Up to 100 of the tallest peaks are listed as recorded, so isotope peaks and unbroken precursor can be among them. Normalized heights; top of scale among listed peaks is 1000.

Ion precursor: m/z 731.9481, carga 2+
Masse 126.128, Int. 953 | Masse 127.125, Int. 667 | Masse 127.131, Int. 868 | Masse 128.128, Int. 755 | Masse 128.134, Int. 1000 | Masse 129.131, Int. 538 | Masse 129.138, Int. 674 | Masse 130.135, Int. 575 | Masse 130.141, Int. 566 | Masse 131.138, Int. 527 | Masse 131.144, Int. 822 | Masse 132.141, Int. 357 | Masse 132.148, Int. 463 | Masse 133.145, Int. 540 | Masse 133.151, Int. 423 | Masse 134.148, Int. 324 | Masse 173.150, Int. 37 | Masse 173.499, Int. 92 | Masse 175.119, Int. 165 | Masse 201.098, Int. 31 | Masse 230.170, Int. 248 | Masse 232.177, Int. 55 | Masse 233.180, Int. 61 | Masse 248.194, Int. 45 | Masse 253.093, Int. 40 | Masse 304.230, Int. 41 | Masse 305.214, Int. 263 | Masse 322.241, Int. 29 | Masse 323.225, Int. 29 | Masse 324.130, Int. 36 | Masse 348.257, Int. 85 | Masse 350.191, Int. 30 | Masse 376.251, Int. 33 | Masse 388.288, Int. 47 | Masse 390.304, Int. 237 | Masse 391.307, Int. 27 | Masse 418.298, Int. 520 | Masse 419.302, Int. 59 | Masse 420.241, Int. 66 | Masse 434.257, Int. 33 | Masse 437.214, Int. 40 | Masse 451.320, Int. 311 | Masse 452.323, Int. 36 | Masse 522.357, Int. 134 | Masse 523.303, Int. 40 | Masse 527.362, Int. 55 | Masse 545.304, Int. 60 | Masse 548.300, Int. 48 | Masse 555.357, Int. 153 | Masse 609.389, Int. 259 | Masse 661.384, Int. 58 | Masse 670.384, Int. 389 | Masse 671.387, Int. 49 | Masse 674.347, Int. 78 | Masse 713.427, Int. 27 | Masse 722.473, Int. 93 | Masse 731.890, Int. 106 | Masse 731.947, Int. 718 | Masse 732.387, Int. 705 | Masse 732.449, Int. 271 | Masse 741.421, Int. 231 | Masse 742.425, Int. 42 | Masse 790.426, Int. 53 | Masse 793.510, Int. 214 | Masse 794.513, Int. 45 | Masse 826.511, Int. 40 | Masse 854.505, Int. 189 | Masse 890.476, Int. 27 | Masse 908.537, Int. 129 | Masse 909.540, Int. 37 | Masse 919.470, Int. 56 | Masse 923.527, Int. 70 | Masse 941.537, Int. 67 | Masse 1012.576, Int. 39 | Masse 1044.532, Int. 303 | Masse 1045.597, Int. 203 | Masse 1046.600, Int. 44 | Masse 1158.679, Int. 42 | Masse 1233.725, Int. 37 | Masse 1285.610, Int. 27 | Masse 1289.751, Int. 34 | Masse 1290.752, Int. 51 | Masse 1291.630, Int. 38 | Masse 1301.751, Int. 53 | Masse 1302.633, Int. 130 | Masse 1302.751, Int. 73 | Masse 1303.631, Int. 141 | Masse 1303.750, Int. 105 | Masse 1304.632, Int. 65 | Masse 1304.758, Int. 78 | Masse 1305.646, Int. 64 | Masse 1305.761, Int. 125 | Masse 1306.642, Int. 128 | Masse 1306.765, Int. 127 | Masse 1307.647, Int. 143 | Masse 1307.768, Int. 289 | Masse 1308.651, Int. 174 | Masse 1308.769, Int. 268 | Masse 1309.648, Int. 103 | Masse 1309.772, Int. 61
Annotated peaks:
451.320: y1
522.357: y2
609.389: y3
722.473: y4
793.510: y5
908.537: y6
1045.597: y7
523.303: y7++
418.298: b1
555.357: b2
670.384: b3
741.421: b4
854.505: b5
941.537: b6
1012.576: b7
923.527: b6-H2O
390.304: a1
527.362: a2
713.427: a4
826.511: a5
731.947: precursor++
253.093: internal HD
324.130: internal HDA
437.214: internal HDAL
305.214: tag ion
126.128: reporter ion
127.125: reporter ion
127.131: reporter ion
128.128: reporter ion
128.134: reporter ion
129.131: reporter ion
129.138: reporter ion
130.135: reporter ion
130.141: reporter ion
131.138: reporter ion
131.144: reporter ion
132.141: reporter ion
132.148: reporter ion
133.145: reporter ion
133.151: reporter ion
134.148: reporter ion
391.307: a1 isotope
419.302: b1 isotope
452.323: y1 isotope
671.387: b3 isotope
732.449: precursor++ isotope
742.425: b4 isotope
794.513: y5 isotope
909.540: y6 isotope
1046.600: y7 isotope
Proposed peptide: [+304.2071]-LHDALSAK[+304.2071] (very high)
Modified residues: a TMTpro tag on the N-terminus and a TMTpro tag on K8
Theoretical neutral mass: 1461.8801 Da
Mass error: +1.1 ppm
Bond coverage: 7 of 7
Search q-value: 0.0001
Measured neutral mass: 1461.882 Da

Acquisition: The origin of the sample is Rattus norvegicus. Sample conditions: material: whole brain. Cleavage enzyme: trypsin. MS/MS on Orbitrap Fusion, fragmentation by HCD.